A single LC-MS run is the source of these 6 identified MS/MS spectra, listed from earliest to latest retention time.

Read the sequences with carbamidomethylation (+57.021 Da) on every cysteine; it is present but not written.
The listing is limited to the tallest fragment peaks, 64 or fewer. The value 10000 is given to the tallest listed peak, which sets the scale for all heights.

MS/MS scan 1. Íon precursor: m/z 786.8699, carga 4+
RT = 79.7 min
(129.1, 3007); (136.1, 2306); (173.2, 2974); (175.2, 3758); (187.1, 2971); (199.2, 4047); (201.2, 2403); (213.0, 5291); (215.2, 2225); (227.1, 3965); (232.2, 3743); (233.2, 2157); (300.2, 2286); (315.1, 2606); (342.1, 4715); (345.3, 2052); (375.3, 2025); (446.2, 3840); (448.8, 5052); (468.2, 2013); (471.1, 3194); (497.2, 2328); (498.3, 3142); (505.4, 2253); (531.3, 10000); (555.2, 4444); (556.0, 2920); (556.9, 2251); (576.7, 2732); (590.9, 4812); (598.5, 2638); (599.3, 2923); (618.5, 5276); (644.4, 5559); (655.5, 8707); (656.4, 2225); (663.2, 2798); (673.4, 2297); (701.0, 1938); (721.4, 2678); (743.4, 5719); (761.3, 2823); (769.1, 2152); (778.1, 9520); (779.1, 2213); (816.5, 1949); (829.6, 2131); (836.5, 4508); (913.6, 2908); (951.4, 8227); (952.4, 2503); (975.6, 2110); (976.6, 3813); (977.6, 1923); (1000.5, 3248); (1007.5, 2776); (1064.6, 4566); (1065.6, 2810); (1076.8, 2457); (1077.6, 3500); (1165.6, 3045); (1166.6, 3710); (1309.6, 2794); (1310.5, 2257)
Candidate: HVVHFEM(+15.99)VGGAEPDEESLTLDDFQTLGR (high)
PTMs: oxidation on M7
Matched intensity: 37%
Protein's organism: Mycolicibacterium smegmatis
Assigned peaks:
(129.1, 3007) [unknown]; (136.1, 2306) [unknown]; (173.2, 2974) [y3++]; (175.2, 3758) [y1]; (187.1, 2971) [unknown]; (199.2, 4047) [unknown]; (201.2, 2403) [unknown]; (213.0, 5291) [unknown]; (215.2, 2225) [y2-NH3]; (227.1, 3965) [unknown]; (232.2, 3743) [y2]; (233.2, 2157) [unknown]; (300.2, 2286) [unknown]; (315.1, 2606) [unknown]; (342.1, 4715) [unknown]; (345.3, 2052) [y3]; (375.3, 2025) [b6++]; (446.2, 3840) [y4]; (448.8, 5052) [b7++]; (468.2, 2013) [unknown]; (471.1, 3194) [unknown]; (497.2, 2328) [unknown]; (498.3, 3142) [b8++]; (505.4, 2253) [unknown]; (531.3, 10000) [unknown]; (555.2, 4444) [b10++]; (556.0, 2920) [unknown]; (556.9, 2251) [unknown]; (576.7, 2732) [unknown]; (590.9, 4812) [b11++]; (598.5, 2638) [unknown]; (599.3, 2923) [unknown]; (618.5, 5276) [unknown]; (644.4, 5559) [unknown]; (655.5, 8707) [b12++]; (656.4, 2225) [unknown]; (663.2, 2798) [unknown]; (673.4, 2297) [unknown]; (701.0, 1938) [unknown]; (721.4, 2678) [y6]; (743.4, 5719) [unknown]; (761.3, 2823) [b14++]; (769.1, 2152) [unknown]; (778.1, 9520) [unknown]; (779.1, 2213) [unknown]; (816.5, 1949) [unknown]; (829.6, 2131) [unknown]; (836.5, 4508) [y7]; (913.6, 2908) [unknown]; (951.4, 8227) [y8]; (952.4, 2503) [y8 M+1]; (975.6, 2110) [unknown]; (976.6, 3813) [unknown]; (977.6, 1923) [unknown]; (1000.5, 3248) [unknown]; (1007.5, 2776) [unknown]; (1064.6, 4566) [y9]; (1065.6, 2810) [y9 M+1]; (1076.8, 2457) [unknown]; (1077.6, 3500) [unknown]; (1165.6, 3045) [y10]; (1166.6, 3710) [unknown]; (1309.6, 2794) [b12]; (1310.5, 2257) [b12 M+1]

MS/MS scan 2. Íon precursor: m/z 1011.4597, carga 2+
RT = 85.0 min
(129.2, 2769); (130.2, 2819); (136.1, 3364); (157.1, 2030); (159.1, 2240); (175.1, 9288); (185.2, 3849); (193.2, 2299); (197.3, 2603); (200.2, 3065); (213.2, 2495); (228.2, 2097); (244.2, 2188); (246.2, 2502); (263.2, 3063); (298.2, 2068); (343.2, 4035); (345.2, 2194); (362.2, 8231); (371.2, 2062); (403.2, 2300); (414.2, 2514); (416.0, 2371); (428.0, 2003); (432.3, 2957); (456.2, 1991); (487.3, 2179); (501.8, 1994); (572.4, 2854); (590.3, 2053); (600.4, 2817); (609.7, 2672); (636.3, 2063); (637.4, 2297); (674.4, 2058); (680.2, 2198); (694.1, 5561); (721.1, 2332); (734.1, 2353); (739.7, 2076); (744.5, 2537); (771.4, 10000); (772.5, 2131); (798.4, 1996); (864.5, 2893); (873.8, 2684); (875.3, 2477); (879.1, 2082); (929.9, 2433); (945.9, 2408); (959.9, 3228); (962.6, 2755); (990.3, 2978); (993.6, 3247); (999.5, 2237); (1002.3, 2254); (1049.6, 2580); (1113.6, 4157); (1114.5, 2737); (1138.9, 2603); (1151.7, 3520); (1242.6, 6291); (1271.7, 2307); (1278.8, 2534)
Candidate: M(+15.99)DVFDGVENEVPGELAER (fairly high)
PTMs: oxidation on M1
Matched intensity: 29%
Protein's organism: Mycolicibacterium smegmatis
Assigned peaks:
(129.2, 2769) [unknown]; (130.2, 2819) [unknown]; (136.1, 3364) [unknown]; (157.1, 2030) [y1-H2O]; (159.1, 2240) [unknown]; (175.1, 9288) [y1]; (185.2, 3849) [unknown]; (193.2, 2299) [unknown]; (197.3, 2603) [unknown]; (200.2, 3065) [unknown]; (213.2, 2495) [unknown]; (228.2, 2097) [unknown]; (244.2, 2188) [unknown]; (246.2, 2502) [unknown]; (263.2, 3063) [b2]; (298.2, 2068) [unknown]; (343.2, 4035) [unknown]; (345.2, 2194) [unknown]; (362.2, 8231) [b3]; (371.2, 2062) [unknown]; (403.2, 2300) [unknown]; (414.2, 2514) [unknown]; (416.0, 2371) [unknown]; (428.0, 2003) [unknown]; (432.3, 2957) [unknown]; (456.2, 1991) [unknown]; (487.3, 2179) [unknown]; (501.8, 1994) [unknown]; (572.4, 2854) [unknown]; (590.3, 2053) [unknown]; (600.4, 2817) [y5-NH3]; (609.7, 2672) [unknown]; (636.3, 2063) [unknown]; (637.4, 2297) [unknown]; (674.4, 2058) [y6]; (680.2, 2198) [unknown]; (694.1, 5561) [unknown]; (721.1, 2332) [unknown]; (734.1, 2353) [unknown]; (739.7, 2076) [unknown]; (744.5, 2537) [unknown]; (771.4, 10000) [y7]; (772.5, 2131) [y7 M+1]; (798.4, 1996) [unknown]; (864.5, 2893) [unknown]; (873.8, 2684) [unknown]; (875.3, 2477) [unknown]; (879.1, 2082) [unknown]; (929.9, 2433) [unknown]; (945.9, 2408) [unknown]; (959.9, 3228) [unknown]; (962.6, 2755) [unknown]; (990.3, 2978) [unknown]; (993.6, 3247) [unknown]; (999.5, 2237) [y9]; (1002.3, 2254) [unknown]; (1049.6, 2580) [unknown]; (1113.6, 4157) [y10]; (1114.5, 2737) [y10 M+1]; (1138.9, 2603) [unknown]; (1151.7, 3520) [unknown]; (1242.6, 6291) [y11]; (1271.7, 2307) [unknown]; (1278.8, 2534) [unknown]

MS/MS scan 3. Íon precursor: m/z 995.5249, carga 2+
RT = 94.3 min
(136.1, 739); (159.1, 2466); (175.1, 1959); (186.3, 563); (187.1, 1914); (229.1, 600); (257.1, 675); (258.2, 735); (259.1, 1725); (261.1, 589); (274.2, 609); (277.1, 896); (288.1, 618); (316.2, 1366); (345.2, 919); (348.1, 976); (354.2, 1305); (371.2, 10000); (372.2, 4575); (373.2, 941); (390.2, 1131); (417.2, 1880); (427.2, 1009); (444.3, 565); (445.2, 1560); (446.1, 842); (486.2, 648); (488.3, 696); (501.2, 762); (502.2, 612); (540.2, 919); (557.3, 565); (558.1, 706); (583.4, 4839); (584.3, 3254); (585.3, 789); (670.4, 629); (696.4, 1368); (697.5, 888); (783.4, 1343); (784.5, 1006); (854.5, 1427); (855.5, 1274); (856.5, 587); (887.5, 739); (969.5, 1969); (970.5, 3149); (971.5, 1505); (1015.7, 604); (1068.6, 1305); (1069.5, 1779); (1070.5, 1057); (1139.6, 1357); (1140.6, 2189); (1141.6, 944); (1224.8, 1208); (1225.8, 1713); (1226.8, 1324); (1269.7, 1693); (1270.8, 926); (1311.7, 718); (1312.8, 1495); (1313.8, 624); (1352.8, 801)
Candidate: CAGGAVYSPIQTDLLVAVR (fairly high)
PTMs: only the fixed ones
Matched intensity: 14%
Protein's organism: Mycolicibacterium smegmatis
Assigned peaks:
(136.1, 739) [Imm-Y]; (159.1, 2466) [unknown]; (175.1, 1959) [y1]; (186.3, 563) [unknown]; (187.1, 1914) [unknown]; (229.1, 600) [unknown]; (257.1, 675) [y2-NH3]; (258.2, 735) [unknown]; (259.1, 1725) [unknown]; (261.1, 589) [a3]; (274.2, 609) [y2]; (277.1, 896) [unknown]; (288.1, 618) [unknown]; (316.2, 1366) [unknown]; (345.2, 919) [y3]; (348.1, 976) [unknown]; (354.2, 1305) [unknown]; (371.2, 10000) [unknown]; (372.2, 4575) [unknown]; (373.2, 941) [unknown]; (390.2, 1131) [unknown]; (417.2, 1880) [b5]; (427.2, 1009) [y4-NH3]; (444.3, 565) [y4]; (445.2, 1560) [unknown]; (446.1, 842) [unknown]; (486.2, 648) [unknown]; (488.3, 696) [a6]; (501.2, 762) [unknown]; (502.2, 612) [unknown]; (540.2, 919) [unknown]; (557.3, 565) [y5]; (558.1, 706) [unknown]; (583.4, 4839) [unknown]; (584.3, 3254) [unknown]; (585.3, 789) [unknown]; (670.4, 629) [y6]; (696.4, 1368) [unknown]; (697.5, 888) [unknown]; (783.4, 1343) [unknown]; (784.5, 1006) [unknown]; (854.5, 1427) [unknown]; (855.5, 1274) [unknown]; (856.5, 587) [unknown]; (887.5, 739) [unknown]; (969.5, 1969) [unknown]; (970.5, 3149) [unknown]; (971.5, 1505) [unknown]; (1015.7, 604) [unknown]; (1068.6, 1305) [unknown]; (1069.5, 1779) [unknown]; (1070.5, 1057) [unknown]; (1139.6, 1357) [unknown]; (1140.6, 2189) [unknown]; (1141.6, 944) [unknown]; (1224.8, 1208) [y11]; (1225.8, 1713) [unknown]; (1226.8, 1324) [unknown]; (1269.7, 1693) [unknown]; (1270.8, 926) [unknown]; (1311.7, 718) [y12]; (1312.8, 1495) [unknown]; (1313.8, 624) [unknown]; (1352.8, 801) [unknown]

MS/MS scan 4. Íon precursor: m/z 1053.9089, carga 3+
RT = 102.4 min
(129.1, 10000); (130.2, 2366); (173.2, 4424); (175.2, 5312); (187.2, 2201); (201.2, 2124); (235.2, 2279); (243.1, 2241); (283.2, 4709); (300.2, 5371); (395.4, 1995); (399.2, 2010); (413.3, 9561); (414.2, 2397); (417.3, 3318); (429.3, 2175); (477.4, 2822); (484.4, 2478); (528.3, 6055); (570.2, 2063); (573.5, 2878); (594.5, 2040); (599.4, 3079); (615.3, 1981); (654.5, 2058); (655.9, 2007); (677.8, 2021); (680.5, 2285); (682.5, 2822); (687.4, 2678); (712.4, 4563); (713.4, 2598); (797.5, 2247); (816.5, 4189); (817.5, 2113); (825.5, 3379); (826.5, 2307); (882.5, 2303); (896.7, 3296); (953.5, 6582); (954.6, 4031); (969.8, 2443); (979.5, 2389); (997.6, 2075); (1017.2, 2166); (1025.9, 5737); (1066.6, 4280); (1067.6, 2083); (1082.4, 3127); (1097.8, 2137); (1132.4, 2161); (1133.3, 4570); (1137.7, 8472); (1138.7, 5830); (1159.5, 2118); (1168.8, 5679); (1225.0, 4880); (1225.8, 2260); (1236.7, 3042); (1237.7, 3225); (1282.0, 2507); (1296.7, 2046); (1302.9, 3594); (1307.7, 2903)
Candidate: GNKIDALLATLGGQTALNTAVALHENGVLER (high)
PTMs: none
Matched intensity: 61%
Protein's organism: Mycolicibacterium smegmatis
Assigned peaks:
(129.1, 10000) [unknown]; (130.2, 2366) [unknown]; (173.2, 4424) [unknown]; (175.2, 5312) [y1]; (187.2, 2201) [unknown]; (201.2, 2124) [unknown]; (235.2, 2279) [unknown]; (243.1, 2241) [unknown]; (283.2, 4709) [b3-NH3]; (300.2, 5371) [b3]; (395.4, 1995) [b4-H2O]; (399.2, 2010) [y3-H2O]; (413.3, 9561) [b4]; (414.2, 2397) [b4 M+1]; (417.3, 3318) [y3]; (429.3, 2175) [unknown]; (477.4, 2822) [y8++]; (484.4, 2478) [unknown]; (528.3, 6055) [b5]; (570.2, 2063) [unknown]; (573.5, 2878) [y5]; (594.5, 2040) [unknown]; (599.4, 3079) [b6]; (615.3, 1981) [unknown]; (654.5, 2058) [y12++]; (655.9, 2007) [unknown]; (677.8, 2021) [unknown]; (680.5, 2285) [unknown]; (682.5, 2822) [unknown]; (687.4, 2678) [y6]; (712.4, 4563) [b7]; (713.4, 2598) [b7 M+1]; (797.5, 2247) [a8]; (816.5, 4189) [y7]; (817.5, 2113) [y7 M+1]; (825.5, 3379) [b8]; (826.5, 2307) [b8 M+1]; (882.5, 2303) [b27+++]; (896.7, 3296) [b9]; (953.5, 6582) [y8]; (954.6, 4031) [y8 M+1]; (969.8, 2443) [unknown]; (979.5, 2389) [unknown]; (997.6, 2075) [unknown]; (1017.2, 2166) [unknown]; (1025.9, 5737) [y20++]; (1066.6, 4280) [y9]; (1067.6, 2083) [y9 M+1]; (1082.4, 3127) [y21++]; (1097.8, 2137) [unknown]; (1132.4, 2161) [unknown]; (1133.3, 4570) [unknown]; (1137.7, 8472) [y10]; (1138.7, 5830) [y10 M+1]; (1159.5, 2118) [unknown]; (1168.8, 5679) [unknown]; (1225.0, 4880) [y24++]; (1225.8, 2260) [unknown]; (1236.7, 3042) [y11]; (1237.7, 3225) [unknown]; (1282.0, 2507) [unknown]; (1296.7, 2046) [unknown]; (1302.9, 3594) [unknown]; (1307.7, 2903) [y12]

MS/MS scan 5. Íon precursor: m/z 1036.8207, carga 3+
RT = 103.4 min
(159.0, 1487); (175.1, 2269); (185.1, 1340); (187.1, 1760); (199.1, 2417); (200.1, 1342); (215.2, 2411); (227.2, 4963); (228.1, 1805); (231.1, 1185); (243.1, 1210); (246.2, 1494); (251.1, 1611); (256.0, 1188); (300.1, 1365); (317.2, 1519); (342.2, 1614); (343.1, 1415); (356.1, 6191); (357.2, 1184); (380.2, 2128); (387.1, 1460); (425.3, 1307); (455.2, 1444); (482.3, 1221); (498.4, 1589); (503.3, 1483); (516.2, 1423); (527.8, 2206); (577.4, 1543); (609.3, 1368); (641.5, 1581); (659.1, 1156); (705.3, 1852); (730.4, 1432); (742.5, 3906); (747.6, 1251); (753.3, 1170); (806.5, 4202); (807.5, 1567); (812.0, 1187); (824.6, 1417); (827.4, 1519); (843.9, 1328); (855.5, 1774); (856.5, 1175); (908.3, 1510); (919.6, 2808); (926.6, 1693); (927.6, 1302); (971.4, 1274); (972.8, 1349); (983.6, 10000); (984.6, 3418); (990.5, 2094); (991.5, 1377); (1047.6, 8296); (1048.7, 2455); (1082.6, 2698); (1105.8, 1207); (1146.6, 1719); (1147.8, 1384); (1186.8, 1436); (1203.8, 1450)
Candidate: LHEPFEAM(+15.99)TIDCPEEFVGAITQLM(+15.99)AAR (high)
PTMs: oxidation on M8 and oxidation on M24
Matched intensity: 33%
Protein's organism: Mycolicibacterium smegmatis
Assigned peaks:
(159.0, 1487) [unknown]; (175.1, 2269) [y1]; (185.1, 1340) [unknown]; (187.1, 1760) [unknown]; (199.1, 2417) [unknown]; (200.1, 1342) [unknown]; (215.2, 2411) [unknown]; (227.2, 4963) [unknown]; (228.1, 1805) [unknown]; (231.1, 1185) [unknown]; (243.1, 1210) [unknown]; (246.2, 1494) [y2]; (251.1, 1611) [b2]; (256.0, 1188) [unknown]; (300.1, 1365) [unknown]; (317.2, 1519) [y3]; (342.2, 1614) [unknown]; (343.1, 1415) [unknown]; (356.1, 6191) [unknown]; (357.2, 1184) [unknown]; (380.2, 2128) [b3]; (387.1, 1460) [unknown]; (425.3, 1307) [unknown]; (455.2, 1444) [unknown]; (482.3, 1221) [unknown]; (498.4, 1589) [unknown]; (503.3, 1483) [unknown]; (516.2, 1423) [unknown]; (527.8, 2206) [unknown]; (577.4, 1543) [y5]; (609.3, 1368) [unknown]; (641.5, 1581) [unknown]; (659.1, 1156) [unknown]; (705.3, 1852) [y6]; (730.4, 1432) [unknown]; (742.5, 3906) [unknown]; (747.6, 1251) [unknown]; (753.3, 1170) [b6]; (806.5, 4202) [y7]; (807.5, 1567) [y7 M+1]; (812.0, 1187) [unknown]; (824.6, 1417) [unknown]; (827.4, 1519) [unknown]; (843.9, 1328) [b14++]; (855.5, 1774) [unknown]; (856.5, 1175) [unknown]; (908.3, 1510) [b15++]; (919.6, 2808) [y8]; (926.6, 1693) [unknown]; (927.6, 1302) [unknown]; (971.4, 1274) [b8]; (972.8, 1349) [unknown]; (983.6, 10000) [unknown]; (984.6, 3418) [unknown]; (990.5, 2094) [y9]; (991.5, 1377) [y9 M+1]; (1047.6, 8296) [y10]; (1048.7, 2455) [y10 M+1]; (1082.6, 2698) [unknown]; (1105.8, 1207) [unknown]; (1146.6, 1719) [y11]; (1147.8, 1384) [y11 M+1]; (1186.8, 1436) [unknown]; (1203.8, 1450) [unknown]

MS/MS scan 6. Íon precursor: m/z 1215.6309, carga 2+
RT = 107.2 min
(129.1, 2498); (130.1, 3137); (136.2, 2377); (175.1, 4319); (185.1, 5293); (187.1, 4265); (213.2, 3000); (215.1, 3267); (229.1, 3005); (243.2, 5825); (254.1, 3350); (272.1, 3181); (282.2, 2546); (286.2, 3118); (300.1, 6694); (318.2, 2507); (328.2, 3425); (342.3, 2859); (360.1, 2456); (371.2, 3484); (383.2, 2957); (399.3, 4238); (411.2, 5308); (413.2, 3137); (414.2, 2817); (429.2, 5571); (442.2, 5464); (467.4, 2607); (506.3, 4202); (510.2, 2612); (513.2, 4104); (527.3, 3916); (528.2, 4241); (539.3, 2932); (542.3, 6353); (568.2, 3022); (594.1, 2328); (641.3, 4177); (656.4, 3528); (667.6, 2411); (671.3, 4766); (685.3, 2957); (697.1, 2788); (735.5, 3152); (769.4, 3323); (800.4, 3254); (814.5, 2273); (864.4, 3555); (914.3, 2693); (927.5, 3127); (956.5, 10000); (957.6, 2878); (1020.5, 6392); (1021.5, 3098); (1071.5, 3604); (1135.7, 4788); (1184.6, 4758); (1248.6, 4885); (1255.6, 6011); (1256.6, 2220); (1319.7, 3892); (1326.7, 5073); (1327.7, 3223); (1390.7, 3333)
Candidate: IELGEVQSALAALDGVESAAAIM(+15.99)R (high)
PTMs: oxidation on M23
Matched intensity: 31%
Assigned peaks:
(129.1, 2498) [unknown]; (130.1, 3137) [unknown]; (136.2, 2377) [unknown]; (175.1, 4319) [y1]; (185.1, 5293) [unknown]; (187.1, 4265) [unknown]; (213.2, 3000) [unknown]; (215.1, 3267) [a2]; (229.1, 3005) [unknown]; (243.2, 5825) [b2]; (254.1, 3350) [unknown]; (272.1, 3181) [unknown]; (282.2, 2546) [unknown]; (286.2, 3118) [unknown]; (300.1, 6694) [unknown]; (318.2, 2507) [unknown]; (328.2, 3425) [a3]; (342.3, 2859) [unknown]; (360.1, 2456) [unknown]; (371.2, 3484) [unknown]; (383.2, 2957) [unknown]; (399.3, 4238) [unknown]; (411.2, 5308) [unknown]; (413.2, 3137) [b4]; (414.2, 2817) [unknown]; (429.2, 5571) [unknown]; (442.2, 5464) [unknown]; (467.4, 2607) [unknown]; (506.3, 4202) [y4]; (510.2, 2612) [unknown]; (513.2, 4104) [unknown]; (527.3, 3916) [unknown]; (528.2, 4241) [unknown]; (539.3, 2932) [unknown]; (542.3, 6353) [b5]; (568.2, 3022) [unknown]; (594.1, 2328) [unknown]; (641.3, 4177) [b6]; (656.4, 3528) [unknown]; (667.6, 2411) [unknown]; (671.3, 4766) [unknown]; (685.3, 2957) [unknown]; (697.1, 2788) [unknown]; (735.5, 3152) [y7]; (769.4, 3323) [b7]; (800.4, 3254) [unknown]; (814.5, 2273) [unknown]; (864.4, 3555) [y8]; (914.3, 2693) [unknown]; (927.5, 3127) [b9]; (956.5, 10000) [unknown]; (957.6, 2878) [unknown]; (1020.5, 6392) [y10]; (1021.5, 3098) [y10 M+1]; (1071.5, 3604) [unknown]; (1135.7, 4788) [y11]; (1184.6, 4758) [unknown]; (1248.6, 4885) [y12]; (1255.6, 6011) [unknown]; (1256.6, 2220) [unknown]; (1319.7, 3892) [y13]; (1326.7, 5073) [unknown]; (1327.7, 3223) [unknown]; (1390.7, 3333) [y14]

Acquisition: Taxon: Mycolicibacterium smegmatis. The sample: material: whole cells; medium: Middlebrook 7H9; time: mid-exponential phase (OD600 0.8); genotype: nagA deletion mutant. Digestion was done with trypsin. For these measurements the instrument was Orbitrap Fusion. Fragment m/z values are accurate only to about 0.5.